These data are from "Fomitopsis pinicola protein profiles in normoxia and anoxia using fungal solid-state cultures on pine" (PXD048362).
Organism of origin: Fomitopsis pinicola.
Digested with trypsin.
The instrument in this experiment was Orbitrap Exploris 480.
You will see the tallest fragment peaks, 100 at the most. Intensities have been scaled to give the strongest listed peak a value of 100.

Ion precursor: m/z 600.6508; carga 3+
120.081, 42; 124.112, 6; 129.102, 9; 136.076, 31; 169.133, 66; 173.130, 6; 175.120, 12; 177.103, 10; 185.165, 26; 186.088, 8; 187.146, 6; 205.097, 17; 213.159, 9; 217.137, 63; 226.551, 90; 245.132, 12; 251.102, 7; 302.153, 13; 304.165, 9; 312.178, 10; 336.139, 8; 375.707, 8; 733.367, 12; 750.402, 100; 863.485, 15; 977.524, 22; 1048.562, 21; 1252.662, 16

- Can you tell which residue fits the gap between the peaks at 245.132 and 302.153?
  Difference 57.021, in line with glycine (G) (residue mass 57.021).

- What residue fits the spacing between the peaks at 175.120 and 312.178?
  The peaks are 137.058 apart, matching histidine (H) with residue mass 137.059.

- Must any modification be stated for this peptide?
  No, nothing to report.

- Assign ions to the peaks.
  175.120: y1
312.178: y2
750.402: y6
375.707: y6 2+
863.485: y7
977.524: y8
1048.562: y9
1252.662: y11
245.132: b2
302.153: b3
733.367: y6-NH3
217.137: a2
177.103: int GF-CO
186.088: int AN
205.097: int GF
304.165: int GFV
336.139: int MGF
120.081: imm(F)

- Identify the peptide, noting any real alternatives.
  {"LMGFVGFANLPNQVHR": "confident"}

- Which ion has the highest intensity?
  The ion y6 gives the peak at m/z 750.402; it corresponds to the last 6 residues (PNQVHR), charge 1+.

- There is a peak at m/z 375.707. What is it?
  m/z 375.707 is assigned as y6 2+, that is, the last 6 residues (PNQVHR), charge 2+.

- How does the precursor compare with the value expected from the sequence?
  With a calculated m/z of 600.6506, the error comes to +0.3 ppm.

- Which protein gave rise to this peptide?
  Septin (DAEQUDRAFT_659556, A0A165UM28, Daedalea quercina), residues 46 to 61 (not unique: other genes encoding it, 1).